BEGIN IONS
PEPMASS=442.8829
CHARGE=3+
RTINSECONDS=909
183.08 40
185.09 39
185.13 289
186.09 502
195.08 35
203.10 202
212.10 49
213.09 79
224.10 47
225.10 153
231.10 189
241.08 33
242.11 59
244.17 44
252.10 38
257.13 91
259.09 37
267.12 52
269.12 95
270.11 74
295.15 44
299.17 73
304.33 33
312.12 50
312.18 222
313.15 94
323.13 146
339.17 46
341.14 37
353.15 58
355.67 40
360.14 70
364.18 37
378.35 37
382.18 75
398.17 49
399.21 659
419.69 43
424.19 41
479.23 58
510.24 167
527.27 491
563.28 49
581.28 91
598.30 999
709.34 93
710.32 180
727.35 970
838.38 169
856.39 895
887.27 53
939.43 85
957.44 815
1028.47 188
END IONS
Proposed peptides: {"LANATEEAQSHR": "90%"}
Modifications: none
Elemental formula: C53H87N19O21
Cleavages seen: 9 of 11
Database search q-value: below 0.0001
Source protein: Uncharacterized protein (LMXM_36_3220, E9ATA0)
Residues: 421-432
Ion assignments:
312.18 y2 +HR
399.21 y3 +S
527.27 y4 +Q
598.30 y5 +A
727.35 y6 +E
364.18 y6²⁺
856.39 y7 +E
957.44 y8 +T
479.23 y8²⁺
1028.47 y9 +A
185.13 b2 +LA
299.17 b3 +N
295.15 y2-NH3
382.18 y3-NH3
510.24 y4-NH3
581.28 y5-NH3
709.34 y6-H2O
710.32 y6-NH3
838.38 y7-H2O
419.69 y7-H2O²⁺
939.43 y8-H2O
186.09 internal-AN
203.10 internal-TE-CO
213.09 internal-TE-H2O
225.10 internal-SH
231.10 internal-TE
241.08 internal-EE-H2O
257.13 internal-ANA
259.09 internal-EE
360.14 internal-TEE

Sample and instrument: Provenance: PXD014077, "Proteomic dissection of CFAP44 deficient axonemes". Organism of origin: Leishmania mexicana MHOM/GT/2001/U1103. Conditions of this sample: strain: MHOM/GT/2001/U1103 Cas9 T7; material: flagellar skeletons (axonemes) of promastigotes; genotype: parental (Cas9 T7); extract: detergent- and salt-insoluble flagellar skeleton fraction. Protein cleavage by trypsin. The peptide ions were fragmented by HCD; the mass spectrometer was Q Exactive.